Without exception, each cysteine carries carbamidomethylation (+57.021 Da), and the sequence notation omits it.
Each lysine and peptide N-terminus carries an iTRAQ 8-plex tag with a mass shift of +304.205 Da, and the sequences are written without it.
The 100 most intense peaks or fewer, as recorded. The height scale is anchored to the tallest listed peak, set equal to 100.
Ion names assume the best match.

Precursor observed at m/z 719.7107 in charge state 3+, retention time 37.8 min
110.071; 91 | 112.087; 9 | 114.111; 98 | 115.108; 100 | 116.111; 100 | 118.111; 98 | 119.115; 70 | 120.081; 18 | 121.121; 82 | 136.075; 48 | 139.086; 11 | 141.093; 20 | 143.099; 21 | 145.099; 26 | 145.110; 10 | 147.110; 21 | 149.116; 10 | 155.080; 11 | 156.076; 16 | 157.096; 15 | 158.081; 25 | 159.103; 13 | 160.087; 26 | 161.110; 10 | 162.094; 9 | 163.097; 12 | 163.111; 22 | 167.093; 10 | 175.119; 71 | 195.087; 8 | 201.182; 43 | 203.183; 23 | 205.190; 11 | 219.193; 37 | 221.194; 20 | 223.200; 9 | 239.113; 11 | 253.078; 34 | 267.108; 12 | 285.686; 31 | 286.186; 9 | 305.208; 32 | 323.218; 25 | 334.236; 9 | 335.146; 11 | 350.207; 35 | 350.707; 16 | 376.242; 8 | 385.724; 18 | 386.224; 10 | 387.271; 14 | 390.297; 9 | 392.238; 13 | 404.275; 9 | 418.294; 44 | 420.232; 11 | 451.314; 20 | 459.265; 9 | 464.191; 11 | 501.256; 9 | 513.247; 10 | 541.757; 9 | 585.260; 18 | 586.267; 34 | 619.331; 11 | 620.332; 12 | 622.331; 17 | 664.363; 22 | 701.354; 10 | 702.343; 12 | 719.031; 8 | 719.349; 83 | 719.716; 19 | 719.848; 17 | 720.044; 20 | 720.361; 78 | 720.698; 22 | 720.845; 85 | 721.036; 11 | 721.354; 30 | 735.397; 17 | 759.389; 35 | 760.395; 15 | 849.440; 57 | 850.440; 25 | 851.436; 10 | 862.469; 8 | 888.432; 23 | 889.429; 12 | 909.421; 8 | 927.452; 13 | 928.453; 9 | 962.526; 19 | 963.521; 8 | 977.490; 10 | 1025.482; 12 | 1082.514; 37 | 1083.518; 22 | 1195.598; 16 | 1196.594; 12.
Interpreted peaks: [(116.111, "tag reporter"), (115.108, "tag reporter"), (114.111, "tag reporter"), (118.111, "tag reporter"), (110.071, "Imm-H"), (121.121, "tag reporter"), (175.119, "y1"), (119.115, "tag reporter"), (849.440, "b5"), (136.075, "Imm-Y"), (418.294, "b1"), (1082.514, "y9"), (759.389, "y6"), (850.440, "b5 isotope"), (888.432, "y7"), (664.363, "b3"), (1083.518, "y9 isotope"), (962.526, "b6"), (622.331, "y5"), (735.397, "b4"), (1195.598, "y10"), (760.395, "y6 isotope"), (889.429, "y7 isotope"), (1196.594, "y10 isotope"), (1025.482, "y8"), (513.247, "y8 2+"), (851.436, "b5 2nd isotope"), (459.265, "y4"), (541.757, "y9 2+"), (112.087, "Imm-R-NH3"), (390.297, "a1")]
Proposed sequence: IMDANIIGHEHYNVAR
Reliability: very strong
Lower-ranked matches: none
Modified residues: only the fixed ones; Formula: C87[13C]7H149N28[15N]O27S; Calculated monoisotopic mass: 2156.1104 Da; Share of listed intensity explained: 47%; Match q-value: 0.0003; Precursor neutral mass: 2156.110 Da; Residues whose order the peaks leave open: M2-D3, N13-A15

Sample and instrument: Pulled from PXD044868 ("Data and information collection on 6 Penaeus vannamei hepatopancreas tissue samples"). The biological material was derived from Penaeus vannamei. Conditions of this sample: material: hepatopancreas; treatment: white spot syndrome virus infection; time: 12 h post infection. The digestion used trypsin. These spectra were measured on Q Exactive HF.